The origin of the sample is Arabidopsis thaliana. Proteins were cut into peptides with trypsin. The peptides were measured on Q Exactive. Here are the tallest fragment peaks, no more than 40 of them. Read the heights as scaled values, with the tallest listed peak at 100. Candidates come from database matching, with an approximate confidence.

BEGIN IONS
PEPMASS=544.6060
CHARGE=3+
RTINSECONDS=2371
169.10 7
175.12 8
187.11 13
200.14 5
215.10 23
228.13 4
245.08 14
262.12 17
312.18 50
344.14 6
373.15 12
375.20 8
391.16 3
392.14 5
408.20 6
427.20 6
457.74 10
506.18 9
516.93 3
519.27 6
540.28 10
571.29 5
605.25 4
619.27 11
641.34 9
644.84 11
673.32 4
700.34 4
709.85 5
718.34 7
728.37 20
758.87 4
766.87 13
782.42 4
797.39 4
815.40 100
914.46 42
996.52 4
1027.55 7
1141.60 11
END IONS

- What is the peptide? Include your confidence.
  VDEFNLVSSTIDHR 99%

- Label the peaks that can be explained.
  175.12 y1; 187.11 a2; 200.14 internal NL-CO; 215.10 b2; 228.13 internal NL; 245.08 internal DE; 262.12 internal FN; 312.18 y2; 344.14 b3; 373.15 internal EFN-H2O; 375.20 internal FNL; 391.16 internal EFN; 392.14 internal DEF; 408.20 y7++; 427.20 y3; 457.74 y8++; 506.18 internal DEFN; 540.28 y4; 605.25 b5; 641.34 y5; 644.84 y11++; 700.34 b6-H2O; 718.34 b6; 728.37 y6; 766.87 y13++; 797.39 y7-H2O; 815.40 y7; 914.46 y8; 1027.55 y9; 1141.60 y10

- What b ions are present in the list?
  b2, b3, b5 and b6.